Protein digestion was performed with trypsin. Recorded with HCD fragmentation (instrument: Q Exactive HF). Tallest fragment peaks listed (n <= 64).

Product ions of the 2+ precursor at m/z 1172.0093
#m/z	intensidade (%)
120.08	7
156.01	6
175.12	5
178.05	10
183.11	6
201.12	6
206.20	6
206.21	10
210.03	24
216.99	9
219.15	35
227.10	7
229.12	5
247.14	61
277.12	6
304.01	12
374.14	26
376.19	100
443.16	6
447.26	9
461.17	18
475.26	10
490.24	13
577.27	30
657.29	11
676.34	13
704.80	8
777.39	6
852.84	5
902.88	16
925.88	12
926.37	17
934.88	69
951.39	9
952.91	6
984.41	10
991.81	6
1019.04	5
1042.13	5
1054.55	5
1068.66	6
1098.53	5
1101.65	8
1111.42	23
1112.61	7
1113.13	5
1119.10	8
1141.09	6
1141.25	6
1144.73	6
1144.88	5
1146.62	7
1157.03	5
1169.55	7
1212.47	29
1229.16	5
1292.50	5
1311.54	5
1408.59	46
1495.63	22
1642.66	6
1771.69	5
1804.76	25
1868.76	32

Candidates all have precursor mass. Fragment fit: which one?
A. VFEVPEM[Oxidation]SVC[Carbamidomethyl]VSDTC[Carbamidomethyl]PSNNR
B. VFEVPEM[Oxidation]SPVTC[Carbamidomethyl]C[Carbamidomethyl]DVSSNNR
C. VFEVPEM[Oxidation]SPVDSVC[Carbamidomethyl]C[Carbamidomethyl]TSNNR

Selected: B, VFEVPEM[Oxidation]SPVTC[Carbamidomethyl]C[Carbamidomethyl]DVSSNNR.

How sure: 0.99
Marked peaks:
120.08  immonium F
175.12  y1
183.11  int(VT-H2O)
201.12  int(VT)
219.15  a2
227.10  int(PE)
229.12  int(EV)
247.14  b2
277.12  int(FE)
374.14  int(PEM[Oxidation])
376.19  b3
447.26  a4
461.17  int(PEM[Oxidation]S)
475.26  b4
490.24  y4
577.27  y5
657.29  int(PEM[Oxidation]SPV)
676.34  y6
704.80  y12(2+)
902.88  y16-CH4SO(2+)
925.88  y16-H2O(2+)
926.37  y16-NH3(2+)
934.88  y16(2+)
951.39  y8
984.41  y17(2+)
1111.42  y9
1212.47  y10
1311.54  y11
1408.59  y12
1495.63  y13
1642.66  y14
1771.69  y15
1804.76  y16-CH4SO
1868.76  y16